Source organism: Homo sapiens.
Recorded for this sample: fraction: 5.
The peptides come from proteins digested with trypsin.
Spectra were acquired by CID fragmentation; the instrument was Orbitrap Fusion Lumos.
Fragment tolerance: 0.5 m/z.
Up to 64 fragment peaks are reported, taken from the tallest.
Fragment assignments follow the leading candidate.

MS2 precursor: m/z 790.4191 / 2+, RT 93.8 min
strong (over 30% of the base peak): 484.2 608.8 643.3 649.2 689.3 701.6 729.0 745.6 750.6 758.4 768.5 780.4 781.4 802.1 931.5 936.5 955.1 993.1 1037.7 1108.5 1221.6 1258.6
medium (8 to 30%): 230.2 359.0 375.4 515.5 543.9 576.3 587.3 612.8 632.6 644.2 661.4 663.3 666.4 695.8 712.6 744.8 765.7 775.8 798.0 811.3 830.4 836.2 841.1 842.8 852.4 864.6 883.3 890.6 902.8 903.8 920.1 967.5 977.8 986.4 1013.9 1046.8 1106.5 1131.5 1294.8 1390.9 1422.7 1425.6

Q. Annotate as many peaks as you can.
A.
649.2,y5
936.5,y7
1037.7,y8
1108.5,y9
1221.6,y10
830.4,b5
931.5,b6
1258.6,b9
781.4,prec-H2O(2+)

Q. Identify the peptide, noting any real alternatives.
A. [+229.1629]-ELATWTPTEFR
ID confidence: 0.99